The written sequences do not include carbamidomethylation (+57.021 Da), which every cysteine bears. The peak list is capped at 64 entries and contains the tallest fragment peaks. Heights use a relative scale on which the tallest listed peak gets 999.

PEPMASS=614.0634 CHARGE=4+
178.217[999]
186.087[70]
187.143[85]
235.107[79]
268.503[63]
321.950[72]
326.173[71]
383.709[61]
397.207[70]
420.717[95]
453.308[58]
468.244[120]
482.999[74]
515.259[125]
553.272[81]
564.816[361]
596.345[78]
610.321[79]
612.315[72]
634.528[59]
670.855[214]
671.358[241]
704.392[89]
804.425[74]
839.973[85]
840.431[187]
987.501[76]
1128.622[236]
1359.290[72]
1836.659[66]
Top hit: K(gg)GQSPLDLCPDPNLCK(gg)ALAK
Conf.: long shot, 35%
Next best: K(gg)GQSPLDLCPDPNLCKALAK(gg) (long shot, 5%)
The fragments leave the site open.
Observed mass: 2452.224 Da
Fragment ions (first sequence): int. PLD 326.173; b7++ 420.717; b4 515.259; y9++ 564.816; b5 612.315; y11++ 670.855; y11++ isotope 671.358; b7 840.431; y9 1128.622

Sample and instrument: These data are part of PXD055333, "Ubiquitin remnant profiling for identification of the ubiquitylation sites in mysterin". The sample was taken from Homo sapiens. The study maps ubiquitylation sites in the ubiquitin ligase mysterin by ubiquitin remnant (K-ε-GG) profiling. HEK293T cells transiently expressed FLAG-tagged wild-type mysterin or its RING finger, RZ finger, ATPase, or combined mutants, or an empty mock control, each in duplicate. The sample: strain: HEK293T; material: cells; genotype: mysterin RING finger and RZ finger mutant (H4014N/H4509A) overexpression; extract: K-ε-GG ubiquitin remnant peptide enrichment. For digestion, trypsin was used. Acquisition: HCD on Orbitrap Fusion Lumos.